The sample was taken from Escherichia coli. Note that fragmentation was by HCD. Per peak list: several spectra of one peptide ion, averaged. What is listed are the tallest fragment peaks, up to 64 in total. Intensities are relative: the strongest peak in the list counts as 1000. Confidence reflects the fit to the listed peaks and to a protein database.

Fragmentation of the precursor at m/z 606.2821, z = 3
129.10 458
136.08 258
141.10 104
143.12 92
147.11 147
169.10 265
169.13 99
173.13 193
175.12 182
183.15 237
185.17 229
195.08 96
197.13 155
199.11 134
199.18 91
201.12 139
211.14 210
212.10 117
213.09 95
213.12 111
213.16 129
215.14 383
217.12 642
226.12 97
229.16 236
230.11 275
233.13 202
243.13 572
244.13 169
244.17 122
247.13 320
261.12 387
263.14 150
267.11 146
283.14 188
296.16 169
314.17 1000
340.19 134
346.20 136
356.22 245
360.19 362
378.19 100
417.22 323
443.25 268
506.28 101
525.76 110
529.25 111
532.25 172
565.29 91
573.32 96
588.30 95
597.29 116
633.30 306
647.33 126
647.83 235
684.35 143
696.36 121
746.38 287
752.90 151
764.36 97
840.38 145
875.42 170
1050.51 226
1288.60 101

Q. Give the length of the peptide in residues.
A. It contains 17 residues.

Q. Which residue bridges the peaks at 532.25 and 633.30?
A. Here the gap is 101.05, a match for threonine (T) with its residue mass of 101.05.

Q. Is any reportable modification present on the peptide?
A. No modification to report.

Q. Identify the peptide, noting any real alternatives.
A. TQPAMPANMELTDGGQR (prob. 0.99)

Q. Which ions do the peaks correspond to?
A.
175.12	y1
212.10	b2-H2O
213.09	b2-NH3
230.11	b2
417.22	y4
529.25	b5
532.25	y5
633.30	y6
746.38	y7
875.42	y8
1288.60	y12

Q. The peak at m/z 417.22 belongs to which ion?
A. The signal at m/z 417.22 corresponds to y4, namely the last 4 residues (GGQR), charge 1+.